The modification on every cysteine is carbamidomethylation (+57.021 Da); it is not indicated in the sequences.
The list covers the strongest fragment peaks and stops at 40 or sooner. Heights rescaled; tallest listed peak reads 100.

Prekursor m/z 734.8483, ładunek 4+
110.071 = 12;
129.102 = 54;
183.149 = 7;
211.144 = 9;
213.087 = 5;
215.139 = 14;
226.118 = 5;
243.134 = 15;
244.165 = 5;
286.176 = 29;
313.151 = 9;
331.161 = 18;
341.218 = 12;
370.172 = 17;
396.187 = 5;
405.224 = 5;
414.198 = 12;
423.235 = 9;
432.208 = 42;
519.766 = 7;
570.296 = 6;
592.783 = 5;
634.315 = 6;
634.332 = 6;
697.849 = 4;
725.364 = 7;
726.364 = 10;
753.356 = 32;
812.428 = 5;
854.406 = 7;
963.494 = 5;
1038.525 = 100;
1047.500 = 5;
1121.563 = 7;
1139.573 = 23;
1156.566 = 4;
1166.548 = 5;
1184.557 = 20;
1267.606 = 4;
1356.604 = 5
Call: LEAPDADELPRAEFDPGQDTYQHPPK - weak
Precursor neutral mass: 2935.364 Da
Labelled peaks: y2 at 244.165, y3 at 341.218, y11 at 1267.606, b2 at 243.134, y1-H2O at 129.102, a2 at 215.139, a3 at 286.176, immonium H at 110.071

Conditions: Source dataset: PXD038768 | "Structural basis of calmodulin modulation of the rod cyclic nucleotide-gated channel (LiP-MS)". This one is from Bos taurus. The sample: material: rod outer segment membranes. The proteins were cleaved with trypsin. MS instrument: Orbitrap Exploris 480 | fragmentation: HCD.